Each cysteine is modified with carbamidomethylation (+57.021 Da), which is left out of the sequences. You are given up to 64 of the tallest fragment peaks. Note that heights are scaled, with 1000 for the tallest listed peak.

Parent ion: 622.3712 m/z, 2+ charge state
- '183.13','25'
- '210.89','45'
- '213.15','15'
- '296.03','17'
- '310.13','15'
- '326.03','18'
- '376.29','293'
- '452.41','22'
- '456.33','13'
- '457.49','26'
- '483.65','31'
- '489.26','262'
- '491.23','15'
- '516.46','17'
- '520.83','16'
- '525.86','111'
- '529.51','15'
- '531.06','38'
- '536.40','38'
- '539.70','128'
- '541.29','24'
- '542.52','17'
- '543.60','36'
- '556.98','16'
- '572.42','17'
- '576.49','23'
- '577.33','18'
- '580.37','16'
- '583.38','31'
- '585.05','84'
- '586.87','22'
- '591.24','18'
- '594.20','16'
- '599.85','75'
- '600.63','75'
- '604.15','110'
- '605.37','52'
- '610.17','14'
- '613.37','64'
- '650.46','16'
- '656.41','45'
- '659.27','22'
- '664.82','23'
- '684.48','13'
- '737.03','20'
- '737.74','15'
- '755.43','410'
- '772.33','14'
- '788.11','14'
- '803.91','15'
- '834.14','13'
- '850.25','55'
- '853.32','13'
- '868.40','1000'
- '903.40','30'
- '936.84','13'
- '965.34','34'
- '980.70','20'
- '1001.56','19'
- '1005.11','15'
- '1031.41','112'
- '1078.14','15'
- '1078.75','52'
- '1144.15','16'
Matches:
1. VLKDEGLLPIF | firm
PTMs: none; Elemental formula: C60H98N12O16; Matched intensity: 64%; Backbone bonds with an ion: 7 of 10; Measured neutral mass: 1242.728 Da
Fragment ions:
- '183.13','25' "unassigned"
- '210.89','45' "unassigned"
- '213.15','15' "unassigned"
- '296.03','17' "unassigned"
- '310.13','15' "unassigned"
- '326.03','18' "unassigned"
- '376.29','293' "y3+"
- '452.41','22' "unassigned"
- '456.33','13' "unassigned"
- '457.49','26' "unassigned"
- '483.65','31' "unassigned"
- '489.26','262' "y4+"
- '491.23','15' "unassigned"
- '516.46','17' "unassigned"
- '520.83','16' "unassigned"
- '525.86','111' "unassigned"
- '529.51','15' "unassigned"
- '531.06','38' "unassigned"
- '536.40','38' "unassigned"
- '539.70','128' "b10++"
- '541.29','24' "unassigned"
- '542.52','17' "unassigned"
- '543.60','36' "unassigned"
- '556.98','16' "unassigned"
- '572.42','17' "unassigned"
- '576.49','23' "unassigned"
- '577.33','18' "unassigned"
- '580.37','16' "unassigned"
- '583.38','31' "unassigned"
- '585.05','84' "b5+"
- '586.87','22' "unassigned"
- '591.24','18' "unassigned"
- '594.20','16' "unassigned"
- '599.85','75' "unassigned"
- '600.63','75' "unassigned"
- '604.15','110' "unassigned"
- '605.37','52' "unassigned"
- '610.17','14' "unassigned"
- '613.37','64' "prec-H2O++"
- '650.46','16' "unassigned"
- '656.41','45' "unassigned"
- '659.27','22' "y6+"
- '664.82','23' "unassigned"
- '684.48','13' "unassigned"
- '737.03','20' "unassigned"
- '737.74','15' "unassigned"
- '755.43','410' "b7+"
- '772.33','14' "unassigned"
- '788.11','14' "unassigned"
- '803.91','15' "unassigned"
- '834.14','13' "unassigned"
- '850.25','55' "unassigned"
- '853.32','13' "unassigned"
- '868.40','1000' "b8+"
- '903.40','30' "y8+"
- '936.84','13' "unassigned"
- '965.34','34' "b9+"
- '980.70','20' "unassigned"
- '1001.56','19' "unassigned"
- '1005.11','15' "unassigned"
- '1031.41','112' "y9+"
- '1078.14','15' "unassigned"
- '1078.75','52' "b10+"
- '1144.15','16' "unassigned"

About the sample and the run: Species in the dataset: Acetobacterium wieringae and Anaerotignum neopropionicum DSM 3847. Sample details: strain: Acetobacterium wieringae strain JM + Anaerotignum neopropionicum DSM 3847; material: cell pellet; treatment: carbon monoxide with 20 mM acetate; medium: basal medium with 1 mM formate, 0.1 g/L yeast extract, 20 mM acetate, CO/N2/CO2 (50:30:20) headspace; time: day 15; extract: SDS lysate, in-gel trypsin digest; fraction: gel slice 3. Enzyme: trypsin. The measurements used LTQ Orbitrap as the mass spectrometer and CID for fragmentation. Fragment masses are of low resolution, good to about 0.5 m/z.